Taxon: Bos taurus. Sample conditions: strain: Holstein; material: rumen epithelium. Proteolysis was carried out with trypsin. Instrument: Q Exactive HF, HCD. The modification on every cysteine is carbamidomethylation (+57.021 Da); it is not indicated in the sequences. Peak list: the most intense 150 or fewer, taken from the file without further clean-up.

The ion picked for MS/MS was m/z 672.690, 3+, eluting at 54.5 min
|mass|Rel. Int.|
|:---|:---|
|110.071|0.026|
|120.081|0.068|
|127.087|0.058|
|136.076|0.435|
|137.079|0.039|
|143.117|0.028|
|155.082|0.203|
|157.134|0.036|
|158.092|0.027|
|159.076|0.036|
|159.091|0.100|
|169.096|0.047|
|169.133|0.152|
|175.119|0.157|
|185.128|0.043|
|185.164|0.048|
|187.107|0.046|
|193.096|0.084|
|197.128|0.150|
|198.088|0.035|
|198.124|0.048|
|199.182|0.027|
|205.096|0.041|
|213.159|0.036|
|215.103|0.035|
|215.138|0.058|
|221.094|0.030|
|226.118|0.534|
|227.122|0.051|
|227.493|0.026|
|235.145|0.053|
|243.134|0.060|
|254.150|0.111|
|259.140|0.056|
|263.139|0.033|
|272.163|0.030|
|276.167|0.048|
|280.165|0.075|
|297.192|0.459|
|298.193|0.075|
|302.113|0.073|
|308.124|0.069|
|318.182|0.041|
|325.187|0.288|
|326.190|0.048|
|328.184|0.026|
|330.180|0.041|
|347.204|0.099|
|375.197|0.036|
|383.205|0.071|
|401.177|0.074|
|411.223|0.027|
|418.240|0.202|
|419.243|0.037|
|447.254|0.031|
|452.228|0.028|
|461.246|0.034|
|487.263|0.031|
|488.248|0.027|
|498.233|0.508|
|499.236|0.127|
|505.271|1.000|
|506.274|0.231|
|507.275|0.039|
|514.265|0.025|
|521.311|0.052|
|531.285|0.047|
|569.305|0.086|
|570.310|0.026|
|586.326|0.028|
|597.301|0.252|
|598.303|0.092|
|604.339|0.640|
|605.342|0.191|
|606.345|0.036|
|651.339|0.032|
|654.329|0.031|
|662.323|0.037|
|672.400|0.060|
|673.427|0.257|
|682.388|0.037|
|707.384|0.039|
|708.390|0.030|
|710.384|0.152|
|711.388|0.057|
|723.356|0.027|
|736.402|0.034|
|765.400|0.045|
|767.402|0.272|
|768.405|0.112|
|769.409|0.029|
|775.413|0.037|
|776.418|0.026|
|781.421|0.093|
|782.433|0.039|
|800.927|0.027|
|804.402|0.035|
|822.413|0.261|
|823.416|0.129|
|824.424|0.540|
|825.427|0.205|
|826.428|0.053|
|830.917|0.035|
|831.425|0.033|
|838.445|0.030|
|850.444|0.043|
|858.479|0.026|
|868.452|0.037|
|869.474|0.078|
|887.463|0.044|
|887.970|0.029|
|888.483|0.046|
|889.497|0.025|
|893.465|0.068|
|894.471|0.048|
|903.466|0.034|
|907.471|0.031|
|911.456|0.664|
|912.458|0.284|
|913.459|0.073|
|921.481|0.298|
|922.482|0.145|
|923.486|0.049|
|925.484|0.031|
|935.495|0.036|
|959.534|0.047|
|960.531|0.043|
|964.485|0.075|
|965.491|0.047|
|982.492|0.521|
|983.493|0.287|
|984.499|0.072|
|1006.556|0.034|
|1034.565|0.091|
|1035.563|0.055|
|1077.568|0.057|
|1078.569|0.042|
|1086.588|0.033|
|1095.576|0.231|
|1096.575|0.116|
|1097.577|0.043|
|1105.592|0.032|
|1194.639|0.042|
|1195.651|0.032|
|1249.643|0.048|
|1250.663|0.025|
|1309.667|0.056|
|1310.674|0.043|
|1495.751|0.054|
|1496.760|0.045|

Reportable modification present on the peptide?
No, nothing to report.

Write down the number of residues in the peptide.
20 residues in total.

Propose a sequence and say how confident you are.
GPAVPVWDVLASGYVSAATR (very high)

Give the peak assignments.
a2 127.087
imm(Y) 136.076
imm(Y) M+1 137.079
b2 155.082
internal-LA-CO 157.134
y1-NH3 158.092
internal-AS 159.076
imm(W) 159.091
internal-PA 169.096
internal-VP-CO 169.133
y1 175.119
internal-LA 185.128
internal-VL-CO 185.164
internal-VS 187.107
internal-VP 197.128
a3 198.124
internal-VL 213.159
internal-DV 215.103
b3 226.118
b3 M+1 227.122
internal-YV-CO 235.145
y2-NH3 259.140
internal-YV 263.139
y2 276.167
a4 297.192
a4 M+1 298.193
internal-WD 302.113
internal-SGY 308.124
b4 325.187
b4 M+1 326.190
internal-DVL 328.184
y3-NH3 330.180
y3 347.204
y7-H2O 2+ 375.197
internal-PVW 383.205
y4 418.240
y4 M+1 419.243
y5-H2O 487.263
y5-NH3 488.248
internal-PVWD 498.233
internal-PVWD M+1 499.236
y5 505.271
y5 M+1 506.274
y5 M+2 507.275
internal-WDVL 514.265
b6 521.311
y6-H2O 586.326
internal-PVWDV 597.301
internal-PVWDV M+1 598.303
y6 604.339
y6 M+1 605.342
y6 M+2 606.345
b7 707.384
b7 M+1 708.390
internal-PVWDVL 710.384
internal-PVWDVL M+1 711.388
y7 767.402
y7 M+1 768.405
y7 M+2 769.409
b8-H2O 804.402
b8 822.413
b8 M+1 823.416
y8 824.424
y8 M+1 825.427
y8 M+2 826.428
y17-NH3 2+ 887.463
y17-NH3 2+ M+1 887.970
b9-H2O 903.466
y9 911.456
y9 M+1 912.458
y9 M+2 913.459
b9 921.481
b9 M+1 922.482
b9 M+2 923.486
y10-H2O 964.485
y10-H2O M+1 965.491
y10 982.492
y10 M+1 983.493
y10 M+2 984.499
b10 1034.565
b10 M+1 1035.563
y11-H2O 1077.568
y11-H2O M+1 1078.569
y11 1095.576
y11 M+1 1096.575
y11 M+2 1097.577
b11 1105.592
y12 1194.639
y12 M+1 1195.651
y13 1309.667
y13 M+1 1310.674
y14 1495.751
y14 M+1 1496.760